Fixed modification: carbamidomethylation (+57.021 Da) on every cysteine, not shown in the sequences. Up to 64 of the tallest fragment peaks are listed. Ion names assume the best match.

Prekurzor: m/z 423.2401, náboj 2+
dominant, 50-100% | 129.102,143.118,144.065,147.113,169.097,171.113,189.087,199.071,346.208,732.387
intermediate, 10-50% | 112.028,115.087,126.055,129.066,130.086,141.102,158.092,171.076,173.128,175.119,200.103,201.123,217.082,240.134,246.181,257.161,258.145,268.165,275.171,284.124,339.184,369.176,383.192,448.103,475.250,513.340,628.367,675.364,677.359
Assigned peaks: 147.113: y1 +K, 275.171: y2 +Q, 346.208: y3 +A, 475.250: y4 +E, 675.364: y6 +SL, 732.387: y7 +G, 171.113: b2 +LG, 258.145: b3 +S, 129.102: y1-H2O, 130.086: y1-NH3, 257.161: y2-H2O, 240.134: b3-H2O, 143.118: a2
Likeliest peptide: LGSLEAQK
Estimated confidence: near certain
Modifications: none | Calculated monoisotopic mass: 844.4654 Da | Share of listed intensity explained: 44% | Stretches of unproven order: none

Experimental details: Organism of origin: Synechococcus elongatus PCC 7942 = FACHB-805. Sample conditions: strain: PCC 7942; material: isolated thylakoid membranes; genotype: wild type; medium: BG11; treatment: growth light (40 µmol photons m-2 s-1); time: 14 days. The digestion used trypsin. Instrument for these spectra: Q Exactive.